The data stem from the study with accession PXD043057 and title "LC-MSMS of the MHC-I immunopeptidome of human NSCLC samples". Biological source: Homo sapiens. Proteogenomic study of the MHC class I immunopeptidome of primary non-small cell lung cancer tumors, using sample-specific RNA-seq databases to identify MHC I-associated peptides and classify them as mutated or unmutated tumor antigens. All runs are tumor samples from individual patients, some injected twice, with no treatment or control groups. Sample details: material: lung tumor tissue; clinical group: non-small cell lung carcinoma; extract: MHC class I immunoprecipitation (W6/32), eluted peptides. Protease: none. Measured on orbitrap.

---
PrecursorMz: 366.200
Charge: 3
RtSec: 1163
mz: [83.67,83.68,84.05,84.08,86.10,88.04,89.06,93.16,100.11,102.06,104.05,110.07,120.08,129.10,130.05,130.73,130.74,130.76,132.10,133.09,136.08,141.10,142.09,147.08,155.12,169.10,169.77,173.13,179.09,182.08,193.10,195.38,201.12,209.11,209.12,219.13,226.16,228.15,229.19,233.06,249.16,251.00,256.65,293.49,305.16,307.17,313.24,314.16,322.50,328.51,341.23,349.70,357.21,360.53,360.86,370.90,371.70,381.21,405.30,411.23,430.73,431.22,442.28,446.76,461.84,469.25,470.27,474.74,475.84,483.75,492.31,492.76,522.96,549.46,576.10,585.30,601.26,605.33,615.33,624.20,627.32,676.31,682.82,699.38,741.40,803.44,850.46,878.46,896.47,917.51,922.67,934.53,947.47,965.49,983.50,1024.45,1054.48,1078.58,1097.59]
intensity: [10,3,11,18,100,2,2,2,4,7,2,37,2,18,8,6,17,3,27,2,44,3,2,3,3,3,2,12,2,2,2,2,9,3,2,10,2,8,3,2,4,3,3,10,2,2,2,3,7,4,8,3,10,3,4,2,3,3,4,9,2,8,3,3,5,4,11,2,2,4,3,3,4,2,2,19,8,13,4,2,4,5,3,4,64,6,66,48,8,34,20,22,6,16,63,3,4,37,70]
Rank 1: RALEDRHSL - firm
Mods: none
Monoisotopic mass: 1095.5785 Da
Bonds covered: 7 of 8
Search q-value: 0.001
Source protein: TBC1 domain family member 14 (TBC1D14, Q9P2M4)
Position in protein: 53-61
Taxon: Homo sapiens
Precursor neutral mass: 1095.578 Da
Order not fixed by the main ion series: R1-A2
Peak assignments: 132.10 -> y1+; 219.13 -> y2+; 256.65 -> y4++; 627.32 -> y5+; 314.16 -> y5++; 228.15 -> b2+; 341.23 -> b3+; 470.27 -> b4+; 585.30 -> b5+; 741.40 -> b6+; 878.46 -> b7+; 965.49 -> b8+; 201.12 -> y2-H2O+; 305.16 -> y5-H2O++; 430.73 -> b7-H2O++; 431.22 -> b7-NH3++; 474.74 -> b8-NH3++; 313.24 -> a3+; 442.28 -> a4+; 850.46 -> a7+; 84.05 -> immonium E-H2O; 86.10 -> immonium L/I; 88.04 -> immonium D; 102.06 -> immonium E; 110.07 -> immonium H